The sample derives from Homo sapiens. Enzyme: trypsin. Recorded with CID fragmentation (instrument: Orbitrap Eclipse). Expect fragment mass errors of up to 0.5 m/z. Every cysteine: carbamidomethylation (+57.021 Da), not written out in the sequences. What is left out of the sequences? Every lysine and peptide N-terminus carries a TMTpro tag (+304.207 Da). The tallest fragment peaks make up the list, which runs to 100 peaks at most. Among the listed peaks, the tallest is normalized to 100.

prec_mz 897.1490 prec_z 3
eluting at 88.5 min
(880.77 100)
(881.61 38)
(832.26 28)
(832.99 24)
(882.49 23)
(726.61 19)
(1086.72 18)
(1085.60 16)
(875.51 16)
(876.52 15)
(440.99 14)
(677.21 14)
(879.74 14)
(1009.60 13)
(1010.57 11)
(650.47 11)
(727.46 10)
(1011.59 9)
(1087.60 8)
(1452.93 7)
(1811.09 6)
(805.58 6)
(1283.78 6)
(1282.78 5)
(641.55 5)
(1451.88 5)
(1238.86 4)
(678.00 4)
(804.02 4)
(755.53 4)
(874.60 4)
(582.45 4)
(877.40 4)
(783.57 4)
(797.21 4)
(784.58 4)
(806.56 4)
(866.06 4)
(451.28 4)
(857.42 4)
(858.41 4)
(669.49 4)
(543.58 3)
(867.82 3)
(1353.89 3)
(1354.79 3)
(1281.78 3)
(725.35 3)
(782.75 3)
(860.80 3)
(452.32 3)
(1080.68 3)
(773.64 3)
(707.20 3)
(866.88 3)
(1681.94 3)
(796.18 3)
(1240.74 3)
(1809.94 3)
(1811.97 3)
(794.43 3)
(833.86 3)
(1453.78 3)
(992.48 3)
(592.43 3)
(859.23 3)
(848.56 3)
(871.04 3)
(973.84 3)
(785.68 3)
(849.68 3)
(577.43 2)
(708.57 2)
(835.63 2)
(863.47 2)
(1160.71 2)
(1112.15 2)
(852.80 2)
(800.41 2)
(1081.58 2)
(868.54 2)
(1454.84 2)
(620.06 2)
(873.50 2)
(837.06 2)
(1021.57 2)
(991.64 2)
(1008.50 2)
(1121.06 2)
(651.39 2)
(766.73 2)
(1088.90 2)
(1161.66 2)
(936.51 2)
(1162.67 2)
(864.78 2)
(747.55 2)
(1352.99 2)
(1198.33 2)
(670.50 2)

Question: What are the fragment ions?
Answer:
451.28	y(1)+
582.45	y(2)+
783.57	y(5)+
880.77	y(6)+
440.99	y(6)++
1009.60	y(7)+
1080.68	y(8)+
1238.86	y(10)+
650.47	b(3)+
747.55	b(4)+
875.51	b(6)+
1085.60	b(8)+
1281.78	b(10)+
1352.99	b(11)+
677.21	b(11)++
1451.88	b(12)+
805.58	b(14)++
1809.94	b(16)+
708.57	y(4)-H2O+
991.64	y(7)-H2O+
832.26	b(15)-H2O++
726.61	y(4)+ or b(12)++
881.61	y(6)+ iso1
1081.58	y(8)+ iso1

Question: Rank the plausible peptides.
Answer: SEEPGAPLPVAVGTAEPGGSMK (very high, 99%)

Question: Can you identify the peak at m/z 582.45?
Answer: What appears at m/z 582.45 is y(2)+, namely the last 2 residues (MK), charge 1+.

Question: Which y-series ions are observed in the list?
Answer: y1, y2, y5, y6, y7, y8 and y10.

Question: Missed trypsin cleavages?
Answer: Zero missed sites.

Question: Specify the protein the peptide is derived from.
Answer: Smoothelin (SMTN, P53814), residues 437 to 458.